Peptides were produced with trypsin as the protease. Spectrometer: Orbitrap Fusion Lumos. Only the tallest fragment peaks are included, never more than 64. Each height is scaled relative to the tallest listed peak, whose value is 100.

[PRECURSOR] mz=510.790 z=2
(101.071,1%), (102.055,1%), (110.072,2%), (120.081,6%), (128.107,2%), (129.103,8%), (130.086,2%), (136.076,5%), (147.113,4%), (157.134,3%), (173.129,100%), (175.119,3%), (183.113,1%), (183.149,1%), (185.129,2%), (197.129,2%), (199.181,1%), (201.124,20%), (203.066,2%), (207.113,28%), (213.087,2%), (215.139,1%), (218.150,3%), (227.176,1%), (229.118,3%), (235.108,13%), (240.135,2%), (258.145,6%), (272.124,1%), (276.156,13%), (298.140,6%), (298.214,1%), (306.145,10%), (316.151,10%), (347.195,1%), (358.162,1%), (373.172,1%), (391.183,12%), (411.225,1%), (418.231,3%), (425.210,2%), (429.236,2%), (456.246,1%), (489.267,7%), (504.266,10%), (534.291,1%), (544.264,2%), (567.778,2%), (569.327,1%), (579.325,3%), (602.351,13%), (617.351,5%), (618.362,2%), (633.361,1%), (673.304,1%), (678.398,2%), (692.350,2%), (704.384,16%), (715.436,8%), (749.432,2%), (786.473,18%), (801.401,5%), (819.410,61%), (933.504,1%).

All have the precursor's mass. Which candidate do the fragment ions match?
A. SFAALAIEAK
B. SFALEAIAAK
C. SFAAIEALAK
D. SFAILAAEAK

D, sequence SFAILAAEAK. The matched b and y ions number 7 for A, 7 for B, 6 for C and 10 for D.

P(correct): 99%
Matched peaks: 147.113 is y1 | 218.150 is y2 | 347.195 is y3 | 418.231 is y4 | 489.267 is y5 | 602.351 is y6 | 715.436 is y7 | 786.473 is y8 | 235.108 is b2 | 306.145 is b3 | 129.103 is y1-H2O | 130.086 is y1-NH3 | 201.124 is y2-NH3 | 207.113 is a2 | 272.124 is int. AAE | 298.214 is int. AIL | 102.055 is imm E | 120.081 is imm F
Likely interfering peptide: SLDSLLDEK, charge 2, m/z 510.27; its peaks: 276.156 is y2 | 316.151 is b3 | 391.183 is y3 | 504.266 is y4 | 617.351 is y5 | 704.384 is y6 | 819.410 is y7